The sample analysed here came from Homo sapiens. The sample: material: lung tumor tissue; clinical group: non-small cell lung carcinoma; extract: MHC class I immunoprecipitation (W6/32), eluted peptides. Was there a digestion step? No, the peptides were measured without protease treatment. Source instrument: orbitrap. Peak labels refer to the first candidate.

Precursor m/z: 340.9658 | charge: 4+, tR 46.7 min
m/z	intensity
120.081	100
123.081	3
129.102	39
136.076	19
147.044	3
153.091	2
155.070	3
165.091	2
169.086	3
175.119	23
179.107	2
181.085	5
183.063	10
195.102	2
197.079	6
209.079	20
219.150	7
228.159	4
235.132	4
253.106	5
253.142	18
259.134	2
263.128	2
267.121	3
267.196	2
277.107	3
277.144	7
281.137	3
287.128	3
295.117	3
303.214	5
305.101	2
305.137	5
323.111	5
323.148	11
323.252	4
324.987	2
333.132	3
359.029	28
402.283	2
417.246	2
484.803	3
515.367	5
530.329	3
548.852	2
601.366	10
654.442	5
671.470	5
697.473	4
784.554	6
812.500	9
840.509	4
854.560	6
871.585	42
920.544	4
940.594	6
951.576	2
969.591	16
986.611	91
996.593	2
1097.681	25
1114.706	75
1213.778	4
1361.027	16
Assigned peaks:
mz,ion
120.081,immonium F
986.611,y8
1114.706,y9
871.585,y7
1097.681,y9-NH3
175.119,y1
969.591,y8-NH3
219.150,a2
854.560,y7-NH3
784.554,y6
515.367,y4
654.442,y5-NH3
303.214,y2
671.470,y5
1213.778,y10
484.803,y8-H2O^2
402.283,y3
548.852,y9-H2O^2
Best hit: FVKDSIRLVKR, probability 0.99
Modifications: none
Molecular formula: C62H109N19O15
Error: -0.7 ppm
Bond coverage: 10 of 10
Organism: Homo sapiens
Precursor neutral mass: 1359.834 Da